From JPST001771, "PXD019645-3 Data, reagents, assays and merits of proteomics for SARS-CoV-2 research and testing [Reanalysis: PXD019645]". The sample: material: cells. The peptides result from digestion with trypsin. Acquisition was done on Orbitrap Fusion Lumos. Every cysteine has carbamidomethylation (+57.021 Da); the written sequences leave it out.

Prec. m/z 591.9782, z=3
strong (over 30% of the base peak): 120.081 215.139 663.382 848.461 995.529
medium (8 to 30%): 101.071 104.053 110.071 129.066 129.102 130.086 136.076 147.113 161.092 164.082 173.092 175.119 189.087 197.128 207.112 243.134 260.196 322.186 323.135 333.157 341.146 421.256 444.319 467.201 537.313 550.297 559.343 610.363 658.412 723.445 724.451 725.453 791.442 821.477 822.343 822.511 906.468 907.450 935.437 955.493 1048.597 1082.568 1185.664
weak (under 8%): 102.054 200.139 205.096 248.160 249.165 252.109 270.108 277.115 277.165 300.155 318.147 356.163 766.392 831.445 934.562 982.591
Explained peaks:
imm Q	101.07
a1	102.05
imm M	104.05
imm H	110.07
y1-H2O	129.10
y1-NH3	130.09
imm Y	136.08
y1	147.11
a2	215.14
b2	243.13
y2	260.20
internal-DAL	300.16
b3-H2O	356.16
y4	444.32
internal-SQHN	467.20
y5	559.34
y6	658.41
y13 2+	766.39
y7	821.48
y8	934.56
b8-H2O	935.44
y9	1048.60
y10	1185.66
Leading candidate: EIMSQHNIYVDALLK (prob. 99%)
Monoisotopic mass: 1772.9131 Da
Error: -0.2 ppm
Share of listed intensity explained: 33%
Stretches of unproven order: E1-I2, M3-Q5, A12-L13